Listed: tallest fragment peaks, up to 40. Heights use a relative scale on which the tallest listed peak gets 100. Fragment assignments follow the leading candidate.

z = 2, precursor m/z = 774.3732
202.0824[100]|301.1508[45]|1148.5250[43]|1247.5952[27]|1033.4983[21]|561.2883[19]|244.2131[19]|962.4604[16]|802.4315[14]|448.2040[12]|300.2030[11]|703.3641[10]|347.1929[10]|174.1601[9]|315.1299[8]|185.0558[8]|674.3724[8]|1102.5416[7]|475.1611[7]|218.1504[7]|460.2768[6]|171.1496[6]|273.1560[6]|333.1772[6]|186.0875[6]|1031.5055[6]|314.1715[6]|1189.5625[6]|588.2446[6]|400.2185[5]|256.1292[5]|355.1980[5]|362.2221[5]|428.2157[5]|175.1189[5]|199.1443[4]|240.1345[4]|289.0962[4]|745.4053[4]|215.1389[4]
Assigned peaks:
| m/z | ion |
|---|---|
| 171.1496 | internal-VV-CO |
| 185.0558 | b2-NH3 |
| 199.1443 | internal-VV |
| 202.0824 | b2 |
| 218.1504 | y2 |
| 273.1560 | a3 |
| 289.0962 | internal-AC[Carbamidomethyl]G |
| 301.1508 | b3 |
| 314.1715 | internal-VVD |
| 333.1772 | y3 |
| 400.2185 | b4 |
| 428.2157 | internal-NVVD |
| 448.2040 | y4 |
| 561.2883 | y5 |
| 674.3724 | y6 |
| 745.4053 | y7 |
| 802.4315 | y8 |
| 962.4604 | y9 |
| 1033.4983 | y10 |
| 1148.5250 | y11 |
| 1247.5952 | y12 |
Suggested sequence: SNVVDAC[Carbamidomethyl]GAILDDAK
How sure: confident, 99%
Mods: carbamidomethylation on C7
Elemental formula: C63H106N18O25S
Calculated monoisotopic mass: 1546.7297 Da
Precursor error: +1.4 ppm
Cleavages seen: 12 of 14
Source protein: MPN domain-containing protein (EHI_050500, C4LTS3)
Protein's organism: Entamoeba histolytica
Observed mass: 1546.732 Da
Order not fixed by the main ion series: S1-N2, A14-K15

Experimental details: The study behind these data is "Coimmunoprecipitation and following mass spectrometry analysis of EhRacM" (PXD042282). Material from Entamoeba histolytica HM-1:IMSS was analysed. Cleaved with trypsin. Acquisition was done on Orbitrap Fusion Lumos.